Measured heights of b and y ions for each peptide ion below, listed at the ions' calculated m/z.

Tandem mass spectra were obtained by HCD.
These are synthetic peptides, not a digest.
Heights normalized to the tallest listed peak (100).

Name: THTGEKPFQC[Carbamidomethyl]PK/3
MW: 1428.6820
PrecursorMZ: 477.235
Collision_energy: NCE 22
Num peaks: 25
147.113 1 y1+
239.114 39 b2+
244.166 1 y2+
327.664 1 b6++
340.162 5 b3+
340.165 5 y5++
376.190 2 b7++
388.692 23 y6++
397.183 1 b4+
404.196 1 y3+
449.725 2 b8++
452.739 2 y7++
513.754 1 b9++
517.260 1 y8++
526.226 6 b5+
532.255 2 y4+
545.771 14 y9++
593.769 2 b10++
596.295 100 y10++
642.296 1 b11++
654.321 5 b6+
664.824 2 y11++
679.323 2 y5+
776.376 9 y6+
904.471 1 y7+

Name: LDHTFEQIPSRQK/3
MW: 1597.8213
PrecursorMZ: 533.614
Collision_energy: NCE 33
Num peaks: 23
147.113 2 y1+
229.118 1 b2+
275.171 1 y2+
307.650 1 b5++
308.182 22 y5++
364.724 1 y6++
366.177 4 b3+
372.172 4 b6++
431.272 1 y3+
436.201 5 b7++
467.225 5 b4+
518.305 7 y4+
566.809 1 y9++
614.293 4 b5+
615.357 100 y5+
617.333 4 y10++
685.862 2 y11++
726.865 1 b12++
728.441 4 y6+
743.336 14 b6+
856.500 1 y7+
871.394 23 b7+
984.479 1 b8+

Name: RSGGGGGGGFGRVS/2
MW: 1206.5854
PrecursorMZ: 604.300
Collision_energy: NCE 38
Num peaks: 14
106.050 16 y1+
205.118 15 y2+
322.149 12 b9++
472.226 9 b6+
502.244 100 b12++
551.779 12 b13++
586.269 18 b8+
643.291 48 b9+
790.359 24 b10+
793.395 11 y9+
847.381 24 b11+
850.417 11 y10+
964.460 23 y12+
1051.492 28 y13+

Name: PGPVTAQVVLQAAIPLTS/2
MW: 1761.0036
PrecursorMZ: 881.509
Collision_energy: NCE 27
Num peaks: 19
207.098 8 y2+
320.182 1 y3+
351.203 1 b4+
417.234 100 y4+
452.250 1 b5+
523.287 1 b6+
530.318 5 y5+
601.356 1 y6+
651.346 3 b7+
672.393 1 y7+
750.414 8 b8+
800.451 2 y8+
849.483 11 b9+
913.535 1 y9+
962.567 7 b10+
1090.625 8 b11+
1161.663 7 b12+
1232.700 24 b13+
1345.784 50 b14+

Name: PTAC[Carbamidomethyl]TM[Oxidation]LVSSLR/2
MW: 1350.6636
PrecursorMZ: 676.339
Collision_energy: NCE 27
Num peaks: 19
175.119 21 y1+
199.108 53 b2+
270.145 23 b3+
375.235 17 y3+
430.175 20 b4+
462.267 72 y4+
531.223 5 b5+
541.770 19 y9++
561.336 38 y5+
577.289 18 y10++
627.813 15 y11++
674.420 32 y6+
791.343 15 b7+
821.455 31 y7+
890.411 17 b8+
922.503 52 y8+
1082.533 60 y9+
1153.570 100 y10+
1254.618 41 y11+

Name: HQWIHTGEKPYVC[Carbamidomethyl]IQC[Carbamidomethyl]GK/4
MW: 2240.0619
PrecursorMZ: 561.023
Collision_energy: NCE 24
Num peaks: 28
147.113 29 y1+
204.134 8 y2+
266.125 20 b2+
351.677 82 b5++
364.165 16 y3+
402.201 36 b6++
459.895 15 b11+++
461.225 16 y11+++
480.232 13 y12+++
492.223 13 y4+
492.918 70 b12+++
495.233 14 b8++
559.601 58 y14+++
562.765 14 y9++
565.288 53 b4+
583.956 17 b14+++
605.308 28 y5+
659.322 33 y16+++
689.339 26 b11++
691.334 22 y11++
702.008 76 y17+++
702.347 31 b5+
719.844 34 y12++
738.873 24 b12++
765.338 73 y6+
770.368 100 y13++
818.888 14 b13++
838.898 22 y14++

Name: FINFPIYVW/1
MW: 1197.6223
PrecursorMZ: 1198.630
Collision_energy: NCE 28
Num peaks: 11
205.097 14 y1+
261.160 19 b2+
375.203 99 b3+
467.229 16 y3+
522.271 43 b4+
619.324 17 b5+
677.366 100 y5+
732.408 18 b6+
824.434 25 y6+
895.471 35 b7+
994.540 57 b8+

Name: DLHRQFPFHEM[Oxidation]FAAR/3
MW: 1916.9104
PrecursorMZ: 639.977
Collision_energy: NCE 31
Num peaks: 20
175.119 68 y1+
229.118 12 b2+
399.206 38 b6++
439.203 75 y7++
447.733 15 b7++
464.262 15 y4+
521.267 44 b8++
522.278 12 b4+
561.263 30 y9++
589.796 53 b9++
611.297 53 y5+
650.337 26 b5+
654.318 68 b10++
727.835 15 b11++
740.340 63 y6+
776.878 8 y12++
797.405 73 b6+
836.888 13 b13++
877.398 31 y7+
1041.526 100 b8+

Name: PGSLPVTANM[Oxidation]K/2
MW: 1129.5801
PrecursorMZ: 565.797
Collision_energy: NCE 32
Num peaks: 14
147.113 16 y1+
155.081 27 b2+
242.114 74 b3+
294.148 5 y2+
355.198 31 b4+
388.702 6 y7++
408.191 8 y3+
452.250 4 b5+
479.228 6 y4+
580.276 16 y5+
776.397 100 y7+
889.481 7 y8+
976.513 9 y9+
1033.535 15 y10+